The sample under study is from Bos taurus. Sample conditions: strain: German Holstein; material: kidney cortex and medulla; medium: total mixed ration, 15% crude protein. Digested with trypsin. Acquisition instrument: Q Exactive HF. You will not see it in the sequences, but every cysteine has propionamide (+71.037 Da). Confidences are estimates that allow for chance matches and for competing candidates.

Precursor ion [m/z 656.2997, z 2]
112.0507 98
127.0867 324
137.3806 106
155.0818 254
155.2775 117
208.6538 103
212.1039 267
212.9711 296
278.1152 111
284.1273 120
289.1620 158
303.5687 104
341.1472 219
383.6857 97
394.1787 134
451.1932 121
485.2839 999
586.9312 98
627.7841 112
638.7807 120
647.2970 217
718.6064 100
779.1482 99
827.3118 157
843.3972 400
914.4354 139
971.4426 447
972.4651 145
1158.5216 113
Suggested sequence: GPGEGAGEGDPVGGR (99%)
Monoisotopic mass: 1310.5851 Da; Precursor mass error: -0.2 ppm; Bonds covered: 8 of 14; Taxon: Bos taurus; Stretches of unproven order: G7-D10, P11-V12, G13-R15
Ions assigned: {"127.0867": "a(2)", "155.0818": "b(2)", "212.1039": "b(3)", "284.1273": "internal-PGE", "289.1620": "y(3)", "341.1472": "b(4)", "451.1932": "b(6)-H2O", "485.2839": "y(5)", "627.7841": "y(14)^2", "647.2970": "parent-H2O^2", "827.3118": "b(10)", "843.3972": "y(9)", "914.4354": "y(10)"}